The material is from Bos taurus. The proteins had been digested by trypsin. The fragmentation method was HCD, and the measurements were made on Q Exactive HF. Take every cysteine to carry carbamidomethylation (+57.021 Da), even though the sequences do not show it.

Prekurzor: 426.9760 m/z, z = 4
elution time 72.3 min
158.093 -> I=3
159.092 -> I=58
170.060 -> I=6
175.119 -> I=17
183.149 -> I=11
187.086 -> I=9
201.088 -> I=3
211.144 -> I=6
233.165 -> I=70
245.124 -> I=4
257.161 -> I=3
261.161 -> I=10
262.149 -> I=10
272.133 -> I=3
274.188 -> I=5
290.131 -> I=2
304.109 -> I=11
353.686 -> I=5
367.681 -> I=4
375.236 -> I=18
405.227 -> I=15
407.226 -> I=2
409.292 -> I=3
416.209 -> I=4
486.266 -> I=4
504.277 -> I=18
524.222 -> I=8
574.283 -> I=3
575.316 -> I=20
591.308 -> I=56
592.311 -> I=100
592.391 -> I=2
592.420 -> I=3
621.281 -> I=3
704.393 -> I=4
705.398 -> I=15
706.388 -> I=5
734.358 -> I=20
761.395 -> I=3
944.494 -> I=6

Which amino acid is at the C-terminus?
Residue: arginine (R).

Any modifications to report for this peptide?
None.

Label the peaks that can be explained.
  175.12 y1+
  262.15 y2+
  375.24 y3+
  504.28 y4+
  575.32 y5+
  761.40 y6+
  486.27 y8++
  272.13 b2+
  524.22 b4+
  621.28 b5+
  734.36 b6+
  367.68 b6++
  416.21 b7++
  944.49 b8+
  158.09 y1-NH3+
  245.12 y2-NH3+
  183.15 internal PL-CO
  201.09 internal AE
  211.14 internal PL
  159.09 imm W

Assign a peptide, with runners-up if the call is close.
DRHDPLPLWAELSR (confidence 99%)

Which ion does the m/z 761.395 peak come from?
m/z 761.395 is labelled y6+, which refers to the last 6 residues (WAELSR), charge 1+.

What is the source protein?
Pre-B-cell leukemia transcription factor-interacting protein 1 (PBXIP1, A6QLY7), residues 567 to 580.

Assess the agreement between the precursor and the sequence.
The expected m/z is 426.9759, making the error +0.3 ppm.